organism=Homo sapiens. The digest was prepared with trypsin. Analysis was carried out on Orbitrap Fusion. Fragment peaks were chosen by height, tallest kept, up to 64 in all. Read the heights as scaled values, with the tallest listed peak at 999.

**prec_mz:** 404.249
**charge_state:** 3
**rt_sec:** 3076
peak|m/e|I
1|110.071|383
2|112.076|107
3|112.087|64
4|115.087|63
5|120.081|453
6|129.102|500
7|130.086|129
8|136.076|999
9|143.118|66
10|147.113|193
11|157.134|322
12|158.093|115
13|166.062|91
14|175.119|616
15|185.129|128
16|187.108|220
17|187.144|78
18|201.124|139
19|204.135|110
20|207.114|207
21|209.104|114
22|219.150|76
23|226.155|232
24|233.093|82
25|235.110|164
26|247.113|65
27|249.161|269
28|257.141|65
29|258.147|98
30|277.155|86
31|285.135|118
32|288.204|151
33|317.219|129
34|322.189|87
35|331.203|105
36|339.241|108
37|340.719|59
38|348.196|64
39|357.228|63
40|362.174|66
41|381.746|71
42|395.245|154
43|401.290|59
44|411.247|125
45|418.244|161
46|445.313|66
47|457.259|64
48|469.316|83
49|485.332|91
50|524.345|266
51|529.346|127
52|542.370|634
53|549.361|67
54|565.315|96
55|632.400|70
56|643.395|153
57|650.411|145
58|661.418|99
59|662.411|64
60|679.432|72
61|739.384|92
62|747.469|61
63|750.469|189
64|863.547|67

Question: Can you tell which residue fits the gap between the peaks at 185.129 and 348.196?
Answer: Subtraction gives 163.067, which matches the residue mass of tyrosine (Y) (163.063).

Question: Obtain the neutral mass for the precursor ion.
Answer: Neutral mass: 1209.725 Da; formula: (m/z − 1.00728) × 3.

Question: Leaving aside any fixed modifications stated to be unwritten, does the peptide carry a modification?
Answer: No.

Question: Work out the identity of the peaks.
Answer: y1 +K 147.113 | y2 +G 204.135 | y3 +L 317.219 | y4 +K 445.313 | y5 +P 542.370 | y6 +H 679.432 | y7 +A 750.469 | y8 +I 863.547 | b2 +LA 185.129 | b3 +Y 348.196 | y1-H2O 129.102 | y1-NH3 130.086 | y2-NH3 187.108 | y6-NH3 662.411 | a2 157.134 | int(IAH) 322.189 | int(PKL) 339.241 | H immonium 110.071 | Y immonium 136.076

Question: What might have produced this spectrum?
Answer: LAYIAHPKLGK
How sure: 99%

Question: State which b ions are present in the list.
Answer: b2 and b3.

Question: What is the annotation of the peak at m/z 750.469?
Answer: m/z 750.469 is identified as y7, representing the last 7 residues (AHPKLGK), charge 1+.

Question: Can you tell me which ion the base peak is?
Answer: m/z 136.076 = Y immonium; the immonium ion of tyrosine.